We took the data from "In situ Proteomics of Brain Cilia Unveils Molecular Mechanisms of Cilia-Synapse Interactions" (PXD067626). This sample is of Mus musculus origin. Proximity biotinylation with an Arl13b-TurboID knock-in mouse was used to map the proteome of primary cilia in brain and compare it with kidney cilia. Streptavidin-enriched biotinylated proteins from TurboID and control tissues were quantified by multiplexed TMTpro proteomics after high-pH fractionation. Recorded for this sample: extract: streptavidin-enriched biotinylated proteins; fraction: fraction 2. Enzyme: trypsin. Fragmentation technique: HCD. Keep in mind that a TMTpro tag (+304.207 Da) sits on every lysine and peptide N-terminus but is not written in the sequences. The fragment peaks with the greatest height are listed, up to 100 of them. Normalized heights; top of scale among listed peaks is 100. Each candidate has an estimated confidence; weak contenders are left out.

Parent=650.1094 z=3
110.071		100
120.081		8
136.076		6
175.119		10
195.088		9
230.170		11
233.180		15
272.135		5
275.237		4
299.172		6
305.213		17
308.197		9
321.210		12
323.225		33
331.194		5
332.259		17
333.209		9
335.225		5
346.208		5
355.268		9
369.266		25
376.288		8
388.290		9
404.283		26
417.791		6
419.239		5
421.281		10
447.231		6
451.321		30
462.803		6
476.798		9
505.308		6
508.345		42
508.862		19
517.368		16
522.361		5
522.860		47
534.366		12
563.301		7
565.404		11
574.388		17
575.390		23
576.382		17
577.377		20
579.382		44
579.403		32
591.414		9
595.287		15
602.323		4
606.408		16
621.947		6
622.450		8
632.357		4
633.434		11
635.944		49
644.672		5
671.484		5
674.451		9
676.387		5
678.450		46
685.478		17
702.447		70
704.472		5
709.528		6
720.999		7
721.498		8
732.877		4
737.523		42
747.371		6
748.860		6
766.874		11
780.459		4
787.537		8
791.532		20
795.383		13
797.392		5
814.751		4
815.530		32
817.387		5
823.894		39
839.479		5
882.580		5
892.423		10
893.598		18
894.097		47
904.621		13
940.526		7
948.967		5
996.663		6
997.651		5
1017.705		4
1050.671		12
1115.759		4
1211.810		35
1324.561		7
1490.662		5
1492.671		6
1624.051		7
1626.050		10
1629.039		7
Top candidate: KPPILLVAGK, probability 99%
Theoretical neutral mass: 1947.3066 Da | Precursor mass error: -0.1 ppm | Explained intensity: 36% | Bond coverage: 9 of 9 | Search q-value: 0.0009 | Organism: Mus musculus | Precursor neutral mass: 1947.306 Da | Cleavage: one end was not made by the enzyme | Order not shown by the fragments: none
Peak identities: b6^2 = 635.944; b4^2 = 522.860; y4 = 678.450; y3 = 579.382; y2 = 508.345; b1 = 737.523; y9 = 1211.810; b5^2 = 579.403; y1 = 451.321; b1^2 = 369.266; y5 = 791.532; b7^2 = 685.478; y9^2 = 606.408; y6 = 904.621; int. PPILL = 534.366; int. PPILLV = 633.434; int. PPIL = 421.281; int. PPI = 308.197; b8^2 M+1 = 721.498; b8^2 = 720.999; a1 = 709.528; b2^2 = 417.791; y7 = 1017.705